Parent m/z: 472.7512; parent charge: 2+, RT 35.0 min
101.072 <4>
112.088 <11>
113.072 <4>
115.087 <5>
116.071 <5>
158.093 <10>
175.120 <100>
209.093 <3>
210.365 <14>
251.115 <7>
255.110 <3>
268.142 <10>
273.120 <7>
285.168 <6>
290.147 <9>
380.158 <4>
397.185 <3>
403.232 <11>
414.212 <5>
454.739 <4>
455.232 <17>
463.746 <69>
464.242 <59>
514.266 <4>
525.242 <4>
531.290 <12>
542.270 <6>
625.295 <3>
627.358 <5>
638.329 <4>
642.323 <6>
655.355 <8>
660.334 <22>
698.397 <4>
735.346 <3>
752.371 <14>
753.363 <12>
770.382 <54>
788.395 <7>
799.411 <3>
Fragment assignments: y1 +R = 175.120 | y2 +D = 290.147 | y3 +L = 403.232 | y4 +Q = 531.290 | y5 +E = 660.334 | b2 +QR = 285.168 | b3 +E = 414.212 | b4 +Q = 542.270 | b5 +L = 655.355 | b6 +D = 770.382 | y1-NH3 = 158.093 | y2-NH3 = 273.120 | y4-NH3 = 514.266 | y5-H2O = 642.323 | y6-NH3 = 799.411 | b2-NH3 = 268.142 | b3-NH3 = 397.185 | b4-NH3 = 525.242 | b5-NH3 = 638.329 | b6-H2O = 752.371 | a1 = 101.072 | a5 = 627.358 | parent-H2O(2+) = 463.746 | parent-NH3(2+) = 464.242 | imm R-NH3 = 112.088
Possible peptides: {"QREQLDR": "99%"}
Modified residues: none
Chemical formula: C37H65N15O14
Observed mass: 943.488 Da

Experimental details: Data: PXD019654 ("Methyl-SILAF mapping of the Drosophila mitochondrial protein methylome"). The origin of the sample is Drosophila melanogaster. Proteins were cut into peptides with trypsin. Fragmentation used: HCD.